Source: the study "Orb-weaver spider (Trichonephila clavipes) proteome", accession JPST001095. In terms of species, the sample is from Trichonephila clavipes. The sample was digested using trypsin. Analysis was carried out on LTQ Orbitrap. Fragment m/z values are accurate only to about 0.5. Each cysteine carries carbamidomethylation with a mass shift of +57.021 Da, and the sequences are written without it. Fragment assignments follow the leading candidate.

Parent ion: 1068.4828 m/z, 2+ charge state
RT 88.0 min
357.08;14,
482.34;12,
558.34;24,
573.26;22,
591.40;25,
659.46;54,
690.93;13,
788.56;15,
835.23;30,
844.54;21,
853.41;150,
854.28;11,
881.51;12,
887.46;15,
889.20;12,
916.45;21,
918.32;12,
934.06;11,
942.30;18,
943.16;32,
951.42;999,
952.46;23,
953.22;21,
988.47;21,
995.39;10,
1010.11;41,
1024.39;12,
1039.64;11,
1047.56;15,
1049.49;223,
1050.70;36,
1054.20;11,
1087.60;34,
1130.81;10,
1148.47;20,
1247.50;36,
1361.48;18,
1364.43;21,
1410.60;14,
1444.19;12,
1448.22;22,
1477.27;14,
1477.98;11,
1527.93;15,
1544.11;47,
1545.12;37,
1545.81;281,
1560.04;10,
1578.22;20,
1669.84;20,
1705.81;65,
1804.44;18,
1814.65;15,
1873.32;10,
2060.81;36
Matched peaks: 558.34 [y5], 659.46 [y6 +T], 887.46 [y8 +DI], 988.47 [y9 +T], 1087.60 [y10 +V], 1247.50 [y11 +C], 1545.81 [y14 +PSN], 1705.81 [y15 +C], 853.41 [y15 2+], 951.42 [y17 2+ +PV], 591.40 [b5], 1049.49 [b9], 1364.43 [b12 +VTD], 844.54 [y15-H2O 2+], 573.26 [b5-H2O]
Hits:
#1 SFPVCPSNCVTDITGPCPK | secure, 99%
PTMs: only the fixed ones
Calculated monoisotopic mass: 2134.9486 Da
Measured neutral mass: 2134.951 Da